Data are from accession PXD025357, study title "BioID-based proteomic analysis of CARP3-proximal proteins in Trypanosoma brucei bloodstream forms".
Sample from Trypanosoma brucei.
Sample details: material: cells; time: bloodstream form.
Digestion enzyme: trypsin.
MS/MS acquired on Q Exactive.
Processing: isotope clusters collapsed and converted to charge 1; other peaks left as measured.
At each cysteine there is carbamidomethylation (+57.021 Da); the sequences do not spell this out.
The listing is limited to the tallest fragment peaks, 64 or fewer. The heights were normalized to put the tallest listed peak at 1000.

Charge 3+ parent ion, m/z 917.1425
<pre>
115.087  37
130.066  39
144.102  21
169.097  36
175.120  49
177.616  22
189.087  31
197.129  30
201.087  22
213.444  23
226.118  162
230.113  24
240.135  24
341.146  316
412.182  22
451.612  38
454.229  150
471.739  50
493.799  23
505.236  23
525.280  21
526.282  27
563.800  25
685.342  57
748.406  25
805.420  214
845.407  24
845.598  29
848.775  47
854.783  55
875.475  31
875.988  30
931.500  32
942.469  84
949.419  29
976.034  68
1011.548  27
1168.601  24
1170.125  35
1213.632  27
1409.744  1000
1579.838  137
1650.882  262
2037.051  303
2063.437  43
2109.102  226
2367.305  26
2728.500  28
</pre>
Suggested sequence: TSPQDLASAEVAGLPVSALHGTNISTGR
P(correct): 90%
PTMs: none | Calculated monoisotopic mass: 2748.4042 Da | Precursor error: +0.5 ppm | Cleavages seen: 13 of 27 | Protein: inorganic diphosphatase (Tb11.02.4930, Q384W3) | Position in protein: 14-41 | Observed mass: 2748.406 Da
Peak identities:
<pre>
115.087  37 (unassigned)
130.066  39 (unassigned)
144.102  21 (unassigned)
169.097  36 (unassigned)
175.120  49 (y(1))
177.616  22 (unassigned)
189.087  31 (b(2))
197.129  30 (PV internal)
201.087  22 (AE internal)
213.444  23 (unassigned)
226.118  162 (PQ internal)
230.113  24 (ASA internal)
240.135  24 (unassigned)
341.146  316 (PQD internal)
412.182  22 (unassigned)
451.612  38 (unassigned)
454.229  150 (PQDL internal)
471.739  50 (y(9) 2+)
493.799  23 (unassigned)
505.236  23 (unassigned)
525.280  21 (unassigned)
526.282  27 (unassigned)
563.800  25 (y(11) 2+)
685.342  57 (unassigned)
748.406  25 (y(7))
805.420  214 (y(8))
845.407  24 (unassigned)
845.598  29 (unassigned)
848.775  47 (unassigned)
854.783  55 (unassigned)
875.475  31 (y(18) 2+)
875.988  30 (unassigned)
931.500  32 (y(19)-NH3 2+)
942.469  84 (y(9))
949.419  29 (unassigned)
976.034  68 (unassigned)
1011.548  27 (unassigned)
1168.601  24 (y(24) 2+)
1170.125  35 (unassigned)
1213.632  27 (y(12))
1409.744  1000 (y(14))
1579.838  137 (y(16))
1650.882  262 (y(17))
2037.051  303 (y(21))
2063.437  43 (unassigned)
2109.102  226 (unassigned)
2367.305  26 (unassigned)
2728.500  28 (unassigned)
</pre>